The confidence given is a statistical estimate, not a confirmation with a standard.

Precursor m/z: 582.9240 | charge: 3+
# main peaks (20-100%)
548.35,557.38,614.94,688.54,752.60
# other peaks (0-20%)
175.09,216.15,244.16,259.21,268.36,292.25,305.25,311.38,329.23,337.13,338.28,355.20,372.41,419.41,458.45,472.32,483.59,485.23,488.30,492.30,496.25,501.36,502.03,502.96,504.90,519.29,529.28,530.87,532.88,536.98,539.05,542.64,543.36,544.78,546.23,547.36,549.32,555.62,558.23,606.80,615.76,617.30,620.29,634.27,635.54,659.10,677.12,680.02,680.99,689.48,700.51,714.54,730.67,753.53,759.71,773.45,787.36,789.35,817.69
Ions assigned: y1 = 175.09, a2 = 216.15, b2 = 244.16, y3 = 472.32, y7²⁺ = 483.59, b4 = 519.29, y4 = 529.28, y12-H2O³⁺ = 539.05, y8²⁺ = 557.38, y9²⁺ = 614.94, b5 = 634.27, y10²⁺ = 688.54, y11²⁺ = 752.60
Assignment: NEKFDFGH[+57.0215]WGHC[+57.0215]R (0.50); else NEKFDFGHWGH[+57.0215]C[+57.0215]R (0.20); else none of these (0.30)

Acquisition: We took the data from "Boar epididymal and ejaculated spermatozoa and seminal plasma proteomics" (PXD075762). This one is from Sus scrofa domesticus. Sample details: strain: Pietrain; material: ejaculated spermatozoa; health: mature fertile; fraction: gel band 18; extract: SDS extraction, SDS-PAGE in-gel tryptic digest. Digested with trypsin. Recorded with CID fragmentation (instrument: LTQ Orbitrap Velos). Fragment m/z values are accurate only to about 0.5.